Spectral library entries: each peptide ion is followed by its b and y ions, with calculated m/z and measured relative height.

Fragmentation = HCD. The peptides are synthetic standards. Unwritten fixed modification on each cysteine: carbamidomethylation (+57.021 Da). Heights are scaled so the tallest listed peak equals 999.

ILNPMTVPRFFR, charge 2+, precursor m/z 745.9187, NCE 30
175.119 = 538 y1+
227.175 = 570 b2+
341.218 = 261 b3+
575.813 = 999 y9++
632.835 = 954 y10++
689.377 = 338 y11++
722.410 = 143 y5+
922.526 = 161 y7+
1053.566 = 52 y8+
1150.619 = 320 y9+
1264.662 = 63 y10+
1316.718 = 175 b11+

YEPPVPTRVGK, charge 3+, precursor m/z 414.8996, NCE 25
147.113 = 2 y1+
204.134 = 2 y2+
293.113 = 163 b2+
329.206 = 48 y6++
378.740 = 12 y7++
390.166 = 3 b3+
427.266 = 86 y8++
475.793 = 999 y9++
487.219 = 15 b4+
560.352 = 6 y5+
657.404 = 175 y6+
756.473 = 20 y7+
853.525 = 50 y8+

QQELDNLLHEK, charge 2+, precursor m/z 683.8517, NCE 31
147.113 = 301 y1+
257.124 = 119 b2+
276.155 = 335 y2+
386.167 = 54 b3+
413.214 = 999 y3+
434.730 = 40 y7++
491.272 = 53 y8++
526.298 = 434 y4+
555.793 = 35 y9++
639.382 = 137 y5+
753.425 = 422 y6+
868.452 = 719 y7+
981.536 = 475 y8+
1110.579 = 553 y9+

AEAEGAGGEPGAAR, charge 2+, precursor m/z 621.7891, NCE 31
175.119 = 144 y1+
201.087 = 777 b2+
272.124 = 454 b3+
401.167 = 107 b4+
458.188 = 76 b5+
471.267 = 817 y5+
486.231 = 96 y11++
521.749 = 96 y12++
586.271 = 175 y13++
600.310 = 164 y6+
657.331 = 385 y7+
714.353 = 897 y8+
785.390 = 443 y9+
842.411 = 999 y10+
971.454 = 248 y11+
1042.491 = 270 y12+

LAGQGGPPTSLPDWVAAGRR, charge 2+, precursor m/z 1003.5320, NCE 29
175.119 = 284 y1+
242.150 = 65 b3+
370.208 = 54 b4+
530.316 = 46 y5+
761.910 = 164 y14++
790.421 = 46 y15++
815.464 = 999 y7+
818.931 = 77 y16++
866.437 = 54 b10+
911.471 = 171 y18++
946.990 = 63 y19++
979.521 = 123 b11+
1027.543 = 117 y9+
1191.600 = 281 b13+
1831.945 = 58 b19+

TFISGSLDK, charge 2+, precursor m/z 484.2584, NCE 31
147.113 = 197 y1+
249.123 = 506 b2+
262.140 = 77 y2+
360.200 = 11 y7++
362.207 = 45 b3+
375.224 = 47 y3+
433.735 = 20 y8++
449.239 = 17 b4+
462.256 = 34 y4+
519.277 = 130 y5+
606.309 = 666 y6+
719.393 = 999 y7+
866.462 = 54 y8+

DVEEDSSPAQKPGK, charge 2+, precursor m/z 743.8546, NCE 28
147.113 = 137 y1+
204.134 = 68 y2+
215.103 = 355 b2+
301.187 = 791 y3+
344.145 = 335 b3+
429.282 = 239 y4+
473.188 = 215 b4+
507.764 = 91 y10++
572.286 = 226 y11++
588.215 = 157 b5+
636.807 = 688 y12++
675.247 = 141 b6+
686.341 = 171 y13++
725.430 = 999 y7+
812.462 = 328 y8+
899.495 = 409 y9+
1014.521 = 483 y10+
1143.564 = 287 y11+
1186.522 = 102 b11+
1272.607 = 173 y12+

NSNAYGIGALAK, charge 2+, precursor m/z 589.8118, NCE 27
147.113 = 67 y1+
202.082 = 578 b2+
218.150 = 112 y2+
316.125 = 200 b3+
331.234 = 85 y3+
387.162 = 388 b4+
396.734 = 16 y8++
402.271 = 40 y4+
432.253 = 10 y9++
459.293 = 336 y5+
489.274 = 24 y10++
532.790 = 30 y11++
550.226 = 49 b5+
572.377 = 98 y6+
607.247 = 19 b6+
629.398 = 999 y7+
720.331 = 19 b7+
792.461 = 942 y8+
848.390 = 11 b9+
863.499 = 544 y9+
977.541 = 509 y10+
1032.511 = 6 b11+
1064.573 = 34 y11+

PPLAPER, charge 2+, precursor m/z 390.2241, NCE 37
175.119 = 999 y1+
401.214 = 219 y3+
472.251 = 408 y4+
585.336 = 400 y5+
682.388 = 507 y6+

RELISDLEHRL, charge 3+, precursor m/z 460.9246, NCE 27
132.102 = 8 y1+
213.135 = 155 y3++
256.663 = 38 b4++
277.656 = 66 y4++
286.151 = 40 b2+
288.203 = 77 y2+
300.179 = 43 b5++
334.198 = 340 y5++
357.693 = 27 b6++
391.711 = 101 y6++
399.235 = 476 b3+
414.235 = 15 b7++
425.262 = 633 y3+
435.227 = 149 y7++
478.756 = 6 b8++
491.769 = 16 y8++
512.319 = 345 b4+
547.285 = 37 b9++
548.311 = 8 y9++
554.305 = 685 y4+
599.351 = 130 b5+
612.833 = 11 y10++
625.336 = 11 b10++
667.389 = 185 y5+
714.378 = 999 b6+
782.416 = 144 y6+
827.462 = 175 b7+
869.448 = 175 y7+
956.505 = 75 b8+

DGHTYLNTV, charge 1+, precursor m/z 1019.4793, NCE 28
310.115 = 373 b3+
333.177 = 52 y3+
411.162 = 719 b4+
574.226 = 809 b5+
609.324 = 51 y5+
687.310 = 999 b6+
710.372 = 50 y6+
801.353 = 517 b7+
847.431 = 195 y7+
902.400 = 356 b8+
904.452 = 47 y8+

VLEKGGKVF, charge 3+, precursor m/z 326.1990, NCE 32
166.086 = 999 y1+
265.155 = 74 y2+
318.197 = 166 y6++
393.250 = 103 y3+
507.293 = 392 y5+
635.388 = 487 y6+
764.430 = 83 y7+